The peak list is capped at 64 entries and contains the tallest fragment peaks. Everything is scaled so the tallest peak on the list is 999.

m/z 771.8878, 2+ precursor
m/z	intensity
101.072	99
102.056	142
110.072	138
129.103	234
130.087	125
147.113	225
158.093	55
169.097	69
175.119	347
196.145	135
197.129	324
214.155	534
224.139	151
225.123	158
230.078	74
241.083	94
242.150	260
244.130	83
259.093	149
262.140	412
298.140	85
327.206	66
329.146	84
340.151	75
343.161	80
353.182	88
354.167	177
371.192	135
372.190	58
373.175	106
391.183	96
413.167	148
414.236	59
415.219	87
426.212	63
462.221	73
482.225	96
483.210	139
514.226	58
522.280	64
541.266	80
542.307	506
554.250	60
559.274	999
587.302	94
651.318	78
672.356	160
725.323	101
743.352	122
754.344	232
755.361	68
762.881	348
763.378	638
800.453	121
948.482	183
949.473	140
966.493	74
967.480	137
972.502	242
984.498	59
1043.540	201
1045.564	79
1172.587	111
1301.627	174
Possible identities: {"QLEEAGDKLPAEDK": 0.99}
PTMs: none | Chemical formula: C65H107N17O26 | Mass error: +2.4 ppm | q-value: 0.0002 | Order not fixed by the main ion series: Q1-L2, G6-D7
Assignments: [(147.11, "y1"), (262.14, "y2"), (391.18, "y3"), (462.22, "y4"), (559.27, "y5"), (672.36, "y6"), (800.45, "y7"), (972.50, "y9"), (1043.54, "y10"), (1172.59, "y11"), (1301.63, "y12"), (651.32, "y12(2+)"), (242.15, "b2"), (371.19, "b3"), (984.50, "b9"), (129.10, "y1-18"), (130.09, "y1-17"), (244.13, "y2-18"), (373.18, "y3-18"), (541.27, "y5-18"), (224.14, "b2-18"), (225.12, "b2-17"), (353.18, "b3-18"), (354.17, "b3-17"), (482.23, "b4-18"), (483.21, "b4-17"), (554.25, "b5-17"), (966.49, "b9-18"), (967.48, "b9-17"), (101.07, "a1"), (214.16, "a2"), (762.88, "p-18(2+)"), (763.38, "p-17(2+)"), (169.10, "int PA"), (241.08, "int EE-18"), (259.09, "int EE"), (298.14, "int PAE"), (372.19, "int AGDK"), (413.17, "int PAED"), (414.24, "int GDKL"), (102.06, "imm(E)")]

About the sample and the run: Proteins were cut into peptides with trypsin. Instrument for these spectra: Q Exactive.